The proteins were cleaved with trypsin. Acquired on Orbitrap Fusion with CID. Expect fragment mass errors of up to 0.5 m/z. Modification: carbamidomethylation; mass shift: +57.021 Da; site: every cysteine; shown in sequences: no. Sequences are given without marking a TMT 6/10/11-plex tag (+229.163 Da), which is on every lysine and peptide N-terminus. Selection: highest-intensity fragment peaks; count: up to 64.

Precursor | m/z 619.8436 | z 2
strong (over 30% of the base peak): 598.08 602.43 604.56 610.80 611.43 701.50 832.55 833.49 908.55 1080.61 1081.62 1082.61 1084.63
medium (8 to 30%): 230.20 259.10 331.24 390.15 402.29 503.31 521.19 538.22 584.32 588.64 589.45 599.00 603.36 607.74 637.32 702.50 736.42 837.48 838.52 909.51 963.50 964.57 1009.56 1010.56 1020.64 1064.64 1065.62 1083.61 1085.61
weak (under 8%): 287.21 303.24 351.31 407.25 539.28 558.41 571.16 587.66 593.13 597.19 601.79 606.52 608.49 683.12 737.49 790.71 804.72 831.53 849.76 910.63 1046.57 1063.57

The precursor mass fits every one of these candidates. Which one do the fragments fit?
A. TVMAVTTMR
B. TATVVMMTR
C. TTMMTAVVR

The answer is TATVVMMTR, option B. Number of matched b and y ions: 6 for A, 14 for B and 3 for C.

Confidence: 99%
Annotation: y(3) 407.25; y(4) 538.22; y(5) 637.32; y(6) 736.42; y(7) 837.48; y(8) 908.55; b(1) 331.24; b(2) 402.29; b(3) 503.31; b(4) 602.43; b(5) 701.50; b(6) 832.55; b(7) 963.50; b(8) 1064.64; y(2)-NH3 259.10; y(3)-NH3 390.15; b(4)-H2O 584.32; b(8)-H2O 1046.57; a(1) 303.24; precursor-H2O^2 610.80; b(4) M+1 603.36; b(5) M+1 702.50; y(6) M+1 737.49; b(6) M+1 833.49; y(7) M+1 838.52; y(8) M+1 909.51; b(7) M+1 964.57; b(8) M+1 1065.62